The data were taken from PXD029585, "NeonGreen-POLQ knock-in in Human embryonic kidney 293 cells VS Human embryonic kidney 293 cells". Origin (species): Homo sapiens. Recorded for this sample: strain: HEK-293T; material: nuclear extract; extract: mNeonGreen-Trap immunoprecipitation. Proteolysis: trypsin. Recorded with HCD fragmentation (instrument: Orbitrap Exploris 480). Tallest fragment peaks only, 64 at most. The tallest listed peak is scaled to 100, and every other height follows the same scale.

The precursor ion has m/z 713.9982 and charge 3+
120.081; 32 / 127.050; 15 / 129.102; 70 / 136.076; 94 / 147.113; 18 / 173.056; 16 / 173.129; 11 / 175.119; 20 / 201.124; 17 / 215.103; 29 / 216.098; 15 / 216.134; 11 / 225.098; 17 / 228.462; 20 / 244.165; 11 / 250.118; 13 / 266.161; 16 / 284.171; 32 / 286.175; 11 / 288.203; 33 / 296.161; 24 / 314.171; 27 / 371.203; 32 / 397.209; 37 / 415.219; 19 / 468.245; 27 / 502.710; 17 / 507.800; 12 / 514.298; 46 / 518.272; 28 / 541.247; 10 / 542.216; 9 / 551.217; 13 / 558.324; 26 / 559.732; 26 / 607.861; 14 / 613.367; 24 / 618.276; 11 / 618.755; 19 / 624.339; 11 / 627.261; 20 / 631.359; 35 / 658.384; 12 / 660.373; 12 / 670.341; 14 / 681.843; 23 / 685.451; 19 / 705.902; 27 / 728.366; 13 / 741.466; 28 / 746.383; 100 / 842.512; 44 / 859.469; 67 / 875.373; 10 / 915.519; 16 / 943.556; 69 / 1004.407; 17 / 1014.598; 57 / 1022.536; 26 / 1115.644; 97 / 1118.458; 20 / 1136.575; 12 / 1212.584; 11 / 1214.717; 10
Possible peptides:
1) GDSKKDDEENYLDLFSHK (confidence 99%)
Elemental formula: C92H138N24O35 | Precursor error: -1.3 ppm | Share of listed intensity explained: 41% | Bond coverage: 11 of 17 | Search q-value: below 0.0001 | Protein: KH domain-containing, RNA-binding, signal transduction-associated protein 1 (KHDRBS1, Q07666) | Residues the ladder does not order: G1-D2, S3-E8
Peak assignments:
120.081; 32 immonium F / 127.050; 15 unknown / 129.102; 70 y1-H2O / 136.076; 94 immonium Y / 147.113; 18 y1 / 173.056; 16 b2 / 173.129; 11 unknown / 175.119; 20 unknown / 201.124; 17 unknown / 215.103; 29 unknown / 216.098; 15 unknown / 216.134; 11 unknown / 225.098; 17 unknown / 228.462; 20 unknown / 244.165; 11 unknown / 250.118; 13 unknown / 266.161; 16 y2-H2O / 284.171; 32 y2 / 286.175; 11 unknown / 288.203; 33 unknown / 296.161; 24 unknown / 314.171; 27 unknown / 371.203; 32 y3 / 397.209; 37 unknown / 415.219; 19 unknown / 468.245; 27 unknown / 502.710; 17 b9²⁺ / 507.800; 12 unknown / 514.298; 46 unknown / 518.272; 28 y4 / 541.247; 10 unknown / 542.216; 9 unknown / 551.217; 13 b10-NH3²⁺ / 558.324; 26 unknown / 559.732; 26 b10²⁺ / 607.861; 14 unknown / 613.367; 24 unknown / 618.276; 11 unknown / 618.755; 19 unknown / 624.339; 11 unknown / 627.261; 20 unknown / 631.359; 35 y5 / 658.384; 12 unknown / 660.373; 12 unknown / 670.341; 14 unknown / 681.843; 23 unknown / 685.451; 19 unknown / 705.902; 27 unknown / 728.366; 13 y6-H2O / 741.466; 28 unknown / 746.383; 100 y6 / 842.512; 44 unknown / 859.469; 67 y7 / 875.373; 10 b8 / 915.519; 16 unknown / 943.556; 69 unknown / 1004.407; 17 b9 / 1014.598; 57 unknown / 1022.536; 26 y8 / 1115.644; 97 unknown / 1118.458; 20 b10 / 1136.575; 12 y9 / 1212.584; 11 unknown / 1214.717; 10 unknown